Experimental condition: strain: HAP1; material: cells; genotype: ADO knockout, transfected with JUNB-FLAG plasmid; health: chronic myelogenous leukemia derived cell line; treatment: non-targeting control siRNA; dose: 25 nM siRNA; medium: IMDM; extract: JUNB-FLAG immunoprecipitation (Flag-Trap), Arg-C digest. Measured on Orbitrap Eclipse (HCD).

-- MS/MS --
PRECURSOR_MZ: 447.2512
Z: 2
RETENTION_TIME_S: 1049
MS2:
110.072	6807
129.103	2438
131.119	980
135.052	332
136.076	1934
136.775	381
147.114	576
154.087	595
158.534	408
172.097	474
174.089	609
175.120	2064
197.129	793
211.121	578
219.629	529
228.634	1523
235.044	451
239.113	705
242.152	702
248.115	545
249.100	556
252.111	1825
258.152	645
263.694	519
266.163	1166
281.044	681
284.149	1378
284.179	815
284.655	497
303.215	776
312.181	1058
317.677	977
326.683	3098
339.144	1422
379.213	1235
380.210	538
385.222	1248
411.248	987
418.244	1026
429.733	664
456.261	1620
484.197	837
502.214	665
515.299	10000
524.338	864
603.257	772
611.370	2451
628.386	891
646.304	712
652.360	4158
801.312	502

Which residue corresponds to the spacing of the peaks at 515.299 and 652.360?
The peaks are 137.061 apart, matching histidine (H) with residue mass 137.059.

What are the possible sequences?
LQHPSGVR
P(correct): 0.95

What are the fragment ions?
mz,ion
515.299,y5+
110.072,imm H
652.360,y6+
326.683,y6++
175.120,y1+
379.213,b3+
418.244,y4+
317.677,y6-H2O++
242.152,b2+
258.152,y5++

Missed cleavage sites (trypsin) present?
The peptide contains none.

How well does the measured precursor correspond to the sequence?
Calculated m/z 447.2512 implies an error of -0.1 ppm.

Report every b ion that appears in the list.
b2 and b3.